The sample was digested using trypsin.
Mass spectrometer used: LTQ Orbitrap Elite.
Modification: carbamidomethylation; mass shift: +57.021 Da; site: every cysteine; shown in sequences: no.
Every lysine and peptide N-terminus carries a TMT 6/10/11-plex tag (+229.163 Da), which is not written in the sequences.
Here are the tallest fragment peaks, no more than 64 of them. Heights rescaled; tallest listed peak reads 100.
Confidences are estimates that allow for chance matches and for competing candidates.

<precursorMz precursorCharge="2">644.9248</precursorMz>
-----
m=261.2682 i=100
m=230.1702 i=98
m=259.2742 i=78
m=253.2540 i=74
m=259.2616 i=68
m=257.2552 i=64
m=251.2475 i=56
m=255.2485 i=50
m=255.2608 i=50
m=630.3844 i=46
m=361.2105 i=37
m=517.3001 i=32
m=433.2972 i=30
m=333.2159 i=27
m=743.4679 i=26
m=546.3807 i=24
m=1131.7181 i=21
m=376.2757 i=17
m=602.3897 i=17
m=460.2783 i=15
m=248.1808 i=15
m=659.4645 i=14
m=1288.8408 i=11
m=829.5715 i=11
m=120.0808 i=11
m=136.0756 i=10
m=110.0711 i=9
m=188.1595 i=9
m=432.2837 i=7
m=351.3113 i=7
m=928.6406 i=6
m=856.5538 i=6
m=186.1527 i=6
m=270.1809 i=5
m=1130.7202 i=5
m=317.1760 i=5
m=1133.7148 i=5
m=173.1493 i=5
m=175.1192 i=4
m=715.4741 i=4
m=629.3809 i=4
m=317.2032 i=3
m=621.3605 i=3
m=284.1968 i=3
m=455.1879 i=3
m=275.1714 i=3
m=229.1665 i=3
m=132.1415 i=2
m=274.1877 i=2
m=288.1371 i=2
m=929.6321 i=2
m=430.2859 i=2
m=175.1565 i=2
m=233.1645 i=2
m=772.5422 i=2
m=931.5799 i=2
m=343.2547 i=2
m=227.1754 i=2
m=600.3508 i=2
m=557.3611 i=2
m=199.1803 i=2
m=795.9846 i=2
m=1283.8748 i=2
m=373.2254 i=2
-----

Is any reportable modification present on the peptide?
None to report.

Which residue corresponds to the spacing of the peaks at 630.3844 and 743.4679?
Gap 113.0835: leucine or isoleucine (L/I), residue mass 113.0841.

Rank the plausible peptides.
MVGLIIGK, probability 0.99

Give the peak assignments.
376.28 (y1), 433.30 (y2), 546.38 (y3), 659.46 (y4), 772.54 (y5), 829.57 (y6), 928.64 (y7), 361.21 (b1), 460.28 (b2), 517.30 (b3), 630.38 (b4), 743.47 (b5), 856.55 (b6), 333.22 (a1), 432.28 (a2), 602.39 (a4), 715.47 (a5), 1288.84 (precursor), 270.18 (int(VGL)), 284.20 (int(GLI)), 230.17 (whole tag)

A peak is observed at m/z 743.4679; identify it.
At m/z 743.4679 the ion is b5, which denotes the first 5 residues (MVGLI), charge 1+.

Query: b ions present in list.
b1, b2, b3, b4, b5 and b6.

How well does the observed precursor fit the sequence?
Theoretical m/z = 644.9250, thus error = -0.3 ppm.